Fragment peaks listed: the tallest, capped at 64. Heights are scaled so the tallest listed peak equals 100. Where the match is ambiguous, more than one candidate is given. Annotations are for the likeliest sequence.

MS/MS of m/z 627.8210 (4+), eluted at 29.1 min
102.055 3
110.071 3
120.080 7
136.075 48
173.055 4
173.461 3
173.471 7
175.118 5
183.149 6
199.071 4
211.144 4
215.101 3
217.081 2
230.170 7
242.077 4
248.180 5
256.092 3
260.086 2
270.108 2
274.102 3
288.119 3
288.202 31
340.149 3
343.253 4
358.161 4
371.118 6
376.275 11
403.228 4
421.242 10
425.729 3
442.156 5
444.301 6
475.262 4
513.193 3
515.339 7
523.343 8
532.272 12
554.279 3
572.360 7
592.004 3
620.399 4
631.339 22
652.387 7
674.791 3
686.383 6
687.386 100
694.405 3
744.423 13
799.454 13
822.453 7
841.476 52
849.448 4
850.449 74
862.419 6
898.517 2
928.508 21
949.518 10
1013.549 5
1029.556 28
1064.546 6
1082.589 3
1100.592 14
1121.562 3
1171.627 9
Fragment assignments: {"y_1 +R": 175.12, "y_2 +L": 288.20, "y_3 +D": 403.23, "y_4 +E": 532.27, "y_5 +V": 631.34, "y_6 +L": 744.42, "y_7 +P": 841.48, "y_7^2+": 421.24, "y_8 +S": 928.51, "y_9 +T": 1029.56, "y_10 +A": 1100.59, "y_11 +A": 1171.63, "b_1 +[+229.1629]-L": 343.25, "b_2 +T": 444.30, "b_3 +A": 515.34, "b_4 +G": 572.36, "b_5 +D": 687.39, "b_6 +Y": 850.45, "b_7 +V": 949.52, "b_8 +D": 1064.55, "b_9 +G": 1121.56, "y_10-H2O": 1082.59, "a_6": 822.45, "internal GD": 173.06, "internal PL-CO": 183.15, "internal SE-H2O": 199.07, "internal PL": 211.14, "internal VD": 215.10, "internal SE": 217.08, "internal DGS-H2O": 242.08, "internal GSE-H2O": 256.09, "internal DGS": 260.09, "internal SEA-H2O": 270.11, "internal GSE": 274.10, "internal SEA": 288.12, "internal EDL-H2O": 340.15, "internal EDL": 358.16, "internal PLVED": 554.28, "imm E": 102.06, "imm Y": 136.08, "tag ion": 230.17}
Top candidate: [+229.1629]-LTAGDYVDGSEAATSPLVEDLR
Confidence: 99%
Alternatives: none
Chemical formula: C105[13C]4H175N26[15N]O40
Theoretical neutral mass: 2507.2594 Da
Precursor error: -1.8 ppm
Intensity explained: 82%
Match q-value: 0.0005
From protein: 2-methylcitrate dehydratase-like protein (CTHT_0013170, G0S1D1)
Position in protein: 435-456
Taxon: Chaetomium thermophilum
Observed mass: 2507.255 Da
Order not shown by the fragments: S10-E11

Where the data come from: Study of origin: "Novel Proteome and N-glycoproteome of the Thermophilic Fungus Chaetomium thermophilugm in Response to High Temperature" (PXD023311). The sample material stems from Thermochaetoides thermophila. Conditions of this sample: strain: CGMCC 3.17990; material: mycelium; medium: CCM medium; time: 3 days growth; temperature: 30, 50 and 55 °C mixed in one TMT set; fraction: 5. The digest was prepared with trypsin. Which instrument and fragmentation? Q Exactive Plus and HCD.